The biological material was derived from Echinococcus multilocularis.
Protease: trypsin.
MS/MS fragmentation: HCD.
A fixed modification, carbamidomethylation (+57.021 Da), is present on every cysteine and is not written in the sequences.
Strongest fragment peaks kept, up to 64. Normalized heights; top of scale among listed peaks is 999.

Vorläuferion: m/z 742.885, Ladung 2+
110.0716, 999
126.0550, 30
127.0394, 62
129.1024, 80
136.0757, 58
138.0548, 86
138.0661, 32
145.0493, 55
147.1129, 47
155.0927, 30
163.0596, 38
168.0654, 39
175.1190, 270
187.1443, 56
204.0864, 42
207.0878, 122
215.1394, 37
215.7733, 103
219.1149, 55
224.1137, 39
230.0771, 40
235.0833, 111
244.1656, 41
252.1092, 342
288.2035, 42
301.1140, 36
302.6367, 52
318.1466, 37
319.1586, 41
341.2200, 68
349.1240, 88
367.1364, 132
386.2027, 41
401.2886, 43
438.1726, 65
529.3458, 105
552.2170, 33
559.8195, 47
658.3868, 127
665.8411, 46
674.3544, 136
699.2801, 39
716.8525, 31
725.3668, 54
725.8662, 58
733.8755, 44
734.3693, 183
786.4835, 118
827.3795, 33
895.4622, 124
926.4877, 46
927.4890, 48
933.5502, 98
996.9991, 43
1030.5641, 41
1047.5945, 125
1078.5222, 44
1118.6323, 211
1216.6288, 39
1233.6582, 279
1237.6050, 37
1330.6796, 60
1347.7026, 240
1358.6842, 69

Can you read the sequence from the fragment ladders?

The precursor at m/z 742.885, charge 2+, has a neutral mass of 1483.755 Da.

y ions, from the C-terminus, starting at water plus a proton (19.018):
y1 175.1190: +156.1012 = R
y2 288.2035: +113.0845 = L/I
y3 401.2886: +113.0851 = L/I
y4 529.3458: +128.0572 = Q
y5 658.3868: +129.0410 = E
y6 786.4835: +128.0967 = K
y7 933.5502: +147.0667 = F
y8 1047.5945: +114.0443 = N
y9 1118.6323: +71.0378 = A
y10 1233.6582: +115.0259 = D
y11 1347.7026: +114.0444 = N
Spacing between the final y ion and MH+: 137.06 = H

b series (read from the N-terminus; start 1.007, a proton):
b2 252.1092: +251.1019 = perhaps H + N (order unknown)
b3 367.1364: +115.0272 = D
b4 438.1726: +71.0362 = A
b5 552.2170: +114.0444 = N
b6 699.2801: +147.0631 = F
b7 827.3795: +128.0994 = K

Peptide: HNDANFKEQLLR | calculated mass: 1483.753 Da. The mass differences alone cannot distinguish L from I.

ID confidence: confident, 99%
Peaks accounted for: H immonium (110.07), b2 (252.11), y10 (1233.66), y1 (175.12), y11 (1347.70), y9 (1118.63), precursor-NH3++ (734.37), y11++ (674.35), b3 (367.14), y5 (658.39), y8 (1047.59), y6 (786.48), b2-NH3 (235.08), y4 (529.35), y7 (933.55), b3-H2O (349.12), b4 (438.17), y11-NH3 (1330.68), y9++ (559.82), y11-NH3++ (665.84), precursor-H2O++ (733.88), y3 (401.29), y2 (288.20), int. KEQ (386.20), y8-NH3 (1030.56), int. ND (230.08), b6 (699.28), y10-NH3 (1216.63), a2 (224.11), int. NDA (301.11), b5 (552.22), b7 (827.38)